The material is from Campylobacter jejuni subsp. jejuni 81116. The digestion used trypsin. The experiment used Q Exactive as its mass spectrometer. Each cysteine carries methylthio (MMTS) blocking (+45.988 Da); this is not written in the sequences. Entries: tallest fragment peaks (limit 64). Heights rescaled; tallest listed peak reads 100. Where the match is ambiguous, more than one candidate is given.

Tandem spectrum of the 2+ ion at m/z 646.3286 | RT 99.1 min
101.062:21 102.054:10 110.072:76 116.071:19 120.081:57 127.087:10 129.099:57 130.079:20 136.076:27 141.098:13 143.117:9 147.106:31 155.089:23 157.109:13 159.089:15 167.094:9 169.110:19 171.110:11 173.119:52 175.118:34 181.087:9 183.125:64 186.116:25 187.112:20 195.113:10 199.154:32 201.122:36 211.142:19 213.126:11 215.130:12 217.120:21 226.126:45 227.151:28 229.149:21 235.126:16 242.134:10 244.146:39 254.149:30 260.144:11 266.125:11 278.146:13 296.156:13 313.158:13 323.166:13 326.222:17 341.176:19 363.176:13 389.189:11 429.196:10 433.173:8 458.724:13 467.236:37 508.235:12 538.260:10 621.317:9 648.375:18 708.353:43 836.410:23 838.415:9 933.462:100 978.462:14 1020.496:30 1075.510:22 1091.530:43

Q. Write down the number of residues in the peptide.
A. A total of 12 residues.

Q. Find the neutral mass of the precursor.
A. Evaluating 2 × (m/z − 1.00728) gives 1290.643 Da.

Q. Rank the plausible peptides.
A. VTASPQSLCALR
Match probability: 99%

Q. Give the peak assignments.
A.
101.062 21 none
102.054 10 none
110.072 76 none
116.071 19 none
120.081 57 none
127.087 10 none
129.099 57 none
130.079 20 none
136.076 27 none
141.098 13 none
143.117 9 none
147.106 31 none
155.089 23 none
157.109 13 y1-H2O+
159.089 15 none
167.094 9 none
169.110 19 none
171.110 11 none
173.119 52 none
175.118 34 y1+
181.087 9 none
183.125 64 none
186.116 25 none
187.112 20 none
195.113 10 none
199.154 32 none
201.122 36 b2+
211.142 19 none
213.126 11 none
215.130 12 none
217.120 21 none
226.126 45 none
227.151 28 none
229.149 21 none
235.126 16 none
242.134 10 none
244.146 39 none
254.149 30 b3-H2O+
260.144 11 none
266.125 11 none
278.146 13 none
296.156 13 none
313.158 13 none
323.166 13 none
326.222 17 none
341.176 19 b4-H2O+
363.176 13 none
389.189 11 none
429.196 10 none
433.173 8 none
458.724 13 y8-NH3++
467.236 37 y8++
508.235 12 y4+
538.260 10 none
621.317 9 y5+
648.375 18 none
708.353 43 y6+
836.410 23 y7+
838.415 9 none
933.462 100 y8+
978.462 14 none
1020.496 30 y9+
1075.510 22 none
1091.530 43 y10+

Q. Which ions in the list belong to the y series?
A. y1, y4, y5, y6, y7, y8, y9 and y10.

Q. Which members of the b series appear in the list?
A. b2.